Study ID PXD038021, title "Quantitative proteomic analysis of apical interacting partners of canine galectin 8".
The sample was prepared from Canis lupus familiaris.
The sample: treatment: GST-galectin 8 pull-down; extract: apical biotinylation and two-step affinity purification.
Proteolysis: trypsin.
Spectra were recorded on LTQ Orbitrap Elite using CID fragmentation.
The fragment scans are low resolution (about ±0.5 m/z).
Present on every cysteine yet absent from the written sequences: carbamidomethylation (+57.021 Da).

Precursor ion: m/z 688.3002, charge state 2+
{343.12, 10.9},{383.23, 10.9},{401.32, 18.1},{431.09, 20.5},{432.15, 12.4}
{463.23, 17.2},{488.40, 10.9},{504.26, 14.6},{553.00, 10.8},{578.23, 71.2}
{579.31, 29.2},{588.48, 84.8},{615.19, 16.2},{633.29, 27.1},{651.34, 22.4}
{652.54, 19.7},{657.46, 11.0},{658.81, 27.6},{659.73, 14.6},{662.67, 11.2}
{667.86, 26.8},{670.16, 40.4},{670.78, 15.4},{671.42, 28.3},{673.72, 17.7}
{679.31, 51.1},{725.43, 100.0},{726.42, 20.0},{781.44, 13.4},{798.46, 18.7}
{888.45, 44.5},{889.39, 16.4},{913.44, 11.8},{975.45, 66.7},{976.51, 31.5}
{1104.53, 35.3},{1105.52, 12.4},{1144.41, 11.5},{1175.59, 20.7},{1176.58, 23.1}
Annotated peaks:
y4	463.23
y5	578.23
y6	725.43
y7	888.45
y8	975.45
y9	1104.53
y9++	553.00
y10	1175.59
y10++	588.48
b4	401.32
b6	651.34
b7	798.46
b8	913.44
b10	1144.41
b4-H2O	383.23
b6-H2O	633.29
b5 or y8++	488.40
precursor-H2O++	679.31
y5 M+1	579.31
y6 M+1	726.42
y7 M+1	889.39
y8 M+1	976.51
y9 M+1	1105.52
Candidates:
1) SLAESYFDCAGR (prob. 99%)
Modifications: only the fixed ones | Chemical formula: C58H86N16O21S | Precursor mass error: -1.1 ppm | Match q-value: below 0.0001 | Taxon: Canis lupus | Neutral mass: 1374.586 Da | Stretches of unproven order: S1-L2, C9-A10, G11-R12